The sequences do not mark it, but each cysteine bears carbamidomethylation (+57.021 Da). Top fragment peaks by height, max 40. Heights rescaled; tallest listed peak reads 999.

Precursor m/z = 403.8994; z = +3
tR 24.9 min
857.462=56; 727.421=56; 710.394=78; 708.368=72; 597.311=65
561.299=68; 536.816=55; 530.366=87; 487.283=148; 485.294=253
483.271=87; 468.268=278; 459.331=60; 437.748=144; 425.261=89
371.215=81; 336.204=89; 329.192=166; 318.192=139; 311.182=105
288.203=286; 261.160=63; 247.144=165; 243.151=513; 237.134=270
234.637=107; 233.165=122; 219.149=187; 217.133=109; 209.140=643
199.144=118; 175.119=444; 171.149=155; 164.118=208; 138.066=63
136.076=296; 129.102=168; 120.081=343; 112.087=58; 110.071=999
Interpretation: HVVFLEPGRR
Est. probability: 0.99
Mods: none
Formula: C55H88N18O13
Calculated mass: 1208.6778 Da
Precursor mass error: -1.2 ppm
Share of listed intensity explained: 78%
Neutral mass: 1208.676 Da
Interpreted peaks: immonium H = 110.071, immonium R-NH3 = 112.087, immonium F = 120.081, int. VV-CO = 171.149, y1 = 175.119, int. VV = 199.144, a2 = 209.140, int. VF-CO = 219.149, int. FL-CO = 233.165, y4-NH3 2+ = 234.637, b2 = 237.134, y4 2+ = 243.151, int. VF = 247.144, int. FL = 261.160, int. PGR = 311.182, b3-H2O = 318.192, b3 = 336.204, y3-NH3 = 371.215, y7 2+ = 437.748, y4-NH3 = 468.268, b4 = 483.271, y4 = 485.294, y8 2+ = 487.283, y9 2+ = 536.816, y5-NH3 = 597.311, y6-NH3 = 710.394, y6 = 727.421, y7-NH3 = 857.462

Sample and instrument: Conditions of this sample: run type: standard. Ion dissociation was performed by HCD. Source: synthetic peptides.